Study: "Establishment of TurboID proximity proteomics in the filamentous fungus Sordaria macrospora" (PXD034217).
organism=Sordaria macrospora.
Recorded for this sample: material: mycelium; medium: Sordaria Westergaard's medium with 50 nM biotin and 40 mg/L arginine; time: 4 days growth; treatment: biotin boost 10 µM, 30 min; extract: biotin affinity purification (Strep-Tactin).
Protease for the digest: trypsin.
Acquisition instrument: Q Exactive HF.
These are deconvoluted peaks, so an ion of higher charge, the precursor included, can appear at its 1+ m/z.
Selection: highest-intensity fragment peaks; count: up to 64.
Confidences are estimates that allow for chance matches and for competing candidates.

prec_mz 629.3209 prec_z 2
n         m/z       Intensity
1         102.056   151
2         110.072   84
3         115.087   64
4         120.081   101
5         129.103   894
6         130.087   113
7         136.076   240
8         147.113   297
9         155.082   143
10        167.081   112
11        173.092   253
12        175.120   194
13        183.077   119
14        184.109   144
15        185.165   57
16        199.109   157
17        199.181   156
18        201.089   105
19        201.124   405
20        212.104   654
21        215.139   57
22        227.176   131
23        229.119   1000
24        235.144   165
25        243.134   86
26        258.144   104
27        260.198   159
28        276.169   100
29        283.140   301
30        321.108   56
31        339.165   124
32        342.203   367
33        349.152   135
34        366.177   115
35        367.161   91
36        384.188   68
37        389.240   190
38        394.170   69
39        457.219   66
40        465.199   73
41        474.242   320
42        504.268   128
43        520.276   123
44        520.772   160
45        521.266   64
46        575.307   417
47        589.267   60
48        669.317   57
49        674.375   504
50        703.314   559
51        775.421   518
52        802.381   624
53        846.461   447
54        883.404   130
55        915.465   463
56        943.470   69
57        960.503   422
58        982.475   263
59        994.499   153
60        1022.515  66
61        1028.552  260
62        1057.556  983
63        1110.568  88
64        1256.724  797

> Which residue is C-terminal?
It is lysine (K).

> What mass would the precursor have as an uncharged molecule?
The value is 1256.627 Da, the product of (m/z − 1.00728) and 2.

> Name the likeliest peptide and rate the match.
EAPNATVADLEK [99%]

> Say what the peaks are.
147.113 is y1 | 389.240 is y3 | 504.268 is y4 | 575.307 is y5 | 674.375 is y6 | 775.421 is y7 | 846.461 is y8 | 960.503 is y9 | 1057.556 is y10 | 201.089 is b2 | 129.103 is y1-H2O | 130.087 is y1-NH3 | 258.144 is y2-H2O | 943.470 is y9-NH3 | 520.276 is y10-H2O++ | 520.772 is y10-NH3++ | 183.077 is b2-H2O | 394.170 is b4-H2O | 102.056 is a1 | 173.092 is a2 | 283.140 is internal-APN | 384.188 is internal-PNAT